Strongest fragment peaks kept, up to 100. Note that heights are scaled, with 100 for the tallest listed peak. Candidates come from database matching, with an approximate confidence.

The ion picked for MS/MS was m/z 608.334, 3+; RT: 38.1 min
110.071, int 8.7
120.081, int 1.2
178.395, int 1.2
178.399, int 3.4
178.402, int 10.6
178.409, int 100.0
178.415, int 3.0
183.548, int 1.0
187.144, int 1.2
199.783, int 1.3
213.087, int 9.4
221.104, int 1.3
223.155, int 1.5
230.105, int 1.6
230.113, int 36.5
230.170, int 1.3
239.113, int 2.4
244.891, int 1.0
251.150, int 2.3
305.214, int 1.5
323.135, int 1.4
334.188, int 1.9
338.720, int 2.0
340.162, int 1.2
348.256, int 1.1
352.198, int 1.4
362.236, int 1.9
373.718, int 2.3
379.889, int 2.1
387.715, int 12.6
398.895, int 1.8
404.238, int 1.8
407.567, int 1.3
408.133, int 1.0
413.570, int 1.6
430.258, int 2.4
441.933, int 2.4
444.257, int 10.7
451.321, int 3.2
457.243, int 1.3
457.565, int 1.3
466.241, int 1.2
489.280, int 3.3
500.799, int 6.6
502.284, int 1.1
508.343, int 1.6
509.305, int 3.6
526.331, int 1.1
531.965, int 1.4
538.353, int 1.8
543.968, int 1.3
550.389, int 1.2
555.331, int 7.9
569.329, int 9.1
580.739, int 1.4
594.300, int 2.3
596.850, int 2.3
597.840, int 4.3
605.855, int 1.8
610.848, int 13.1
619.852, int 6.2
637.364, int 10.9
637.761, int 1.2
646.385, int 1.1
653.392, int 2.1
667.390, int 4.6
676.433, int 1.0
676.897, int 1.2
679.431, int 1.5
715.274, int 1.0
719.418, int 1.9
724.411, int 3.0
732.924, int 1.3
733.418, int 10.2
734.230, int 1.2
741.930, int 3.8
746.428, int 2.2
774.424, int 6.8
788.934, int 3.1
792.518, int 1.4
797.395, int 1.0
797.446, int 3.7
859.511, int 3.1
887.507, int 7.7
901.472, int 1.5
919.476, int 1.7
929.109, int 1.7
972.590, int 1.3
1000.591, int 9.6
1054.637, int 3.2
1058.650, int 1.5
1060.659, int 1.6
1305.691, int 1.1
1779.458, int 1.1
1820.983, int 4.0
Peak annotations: y2 (230.113); b1 (362.236); b2 (509.305); b3 (637.364); b4 (774.424); b4++ (387.715); b5 (887.507); b5++ (444.257); b6 (1000.591); b6++ (500.799); b7++ (569.329); b8++ (619.852); b10++ (733.418); b11++ (797.446); y2-NH3 (213.087); y3-H2O (340.162); b8-H2O++ (610.848); b9-H2O++ (667.390); b10-H2O++ (724.411); b11-NH3++ (788.934); a4 (746.428); a5 (859.511); int. HT-H2O (221.104); int. HL-CO (223.155); int. HT (239.113); int. HL (251.150); int. LHT-H2O (334.188); int. LHT (352.198); int. TLNQ (457.243); int. HTLN (466.241); H immonium (110.071); F immonium (120.081); intact tag (305.214)
Sequences that fit:
1. [TMTpro]-GFQHLLHTLNQPN (prob. 99%)
Molecular formula: C76[13C]7H128N22[15N]2O22 | Share of listed intensity explained: 47% | Protein match: Alpha-1-antiproteinase (SERPINA1, P34955) | Location: 117-129 | Species: Bos taurus | Precursor neutral mass: 1821.980 Da | Cleavage: one end was not made by the enzyme | Stretches of unproven order: L9-N10, P12-N13

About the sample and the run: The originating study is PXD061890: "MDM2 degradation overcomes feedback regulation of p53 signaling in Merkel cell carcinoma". The analysed material came from Homo sapiens. Proteins were proteolysed with trypsin. Mass spectrometer: Orbitrap Fusion Lumos. Fragmentation method: HCD.